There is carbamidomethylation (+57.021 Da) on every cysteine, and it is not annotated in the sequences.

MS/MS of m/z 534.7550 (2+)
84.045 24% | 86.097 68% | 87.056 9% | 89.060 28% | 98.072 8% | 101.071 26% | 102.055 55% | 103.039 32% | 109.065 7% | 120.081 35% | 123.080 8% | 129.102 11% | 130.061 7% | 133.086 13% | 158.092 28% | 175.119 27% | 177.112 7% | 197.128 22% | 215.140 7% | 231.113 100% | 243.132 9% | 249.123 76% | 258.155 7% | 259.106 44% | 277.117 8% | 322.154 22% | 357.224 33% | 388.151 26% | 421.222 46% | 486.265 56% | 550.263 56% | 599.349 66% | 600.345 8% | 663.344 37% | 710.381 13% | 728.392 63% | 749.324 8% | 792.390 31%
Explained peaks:
249.123 → a(2)
86.097 → Imm-L/I
599.349 → y(5)-CH4SO
728.392 → y(6)-CH4SO
486.265 → y(4)-CH4SO
550.263 → y(4)
102.055 → a(1)
421.222 → y(3)
259.106 → b(2)-H2O
663.344 → y(5)
120.081 → Imm-F
357.224 → y(3)-CH4SO
792.390 → y(6)
158.092 → y(1)-NH3
175.119 → y(1)
388.151 → b(3)-H2O
84.045 → Imm-E-H2O
322.154 → y(2)
243.132 → internal-EL
277.117 → b(2)
258.155 → y(2)-CH4SO
215.140 → internal-EL-CO
Peptide call: EFELEVM[Oxidation]R
Estimated probability: 99%
Modified residues: oxidation on M7; Calculated monoisotopic mass: 1067.4957 Da; Matched intensity: 73%; Bonds covered: 6 of 7; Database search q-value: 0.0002; Species: Chlamydomonas reinhardtii; Precursor neutral mass: 1067.495 Da

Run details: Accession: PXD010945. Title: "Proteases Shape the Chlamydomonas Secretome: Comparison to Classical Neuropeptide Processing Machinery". The analysed material came from Chlamydomonas reinhardtii. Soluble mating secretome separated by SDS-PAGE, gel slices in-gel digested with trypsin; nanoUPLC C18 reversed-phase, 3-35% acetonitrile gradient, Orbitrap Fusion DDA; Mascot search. Sample conditions: material: soluble secretome of mating gametes; extract: SDS-PAGE gel slice, tryptic digest. The digest was prepared with trypsin. Instrument used: Orbitrap Fusion.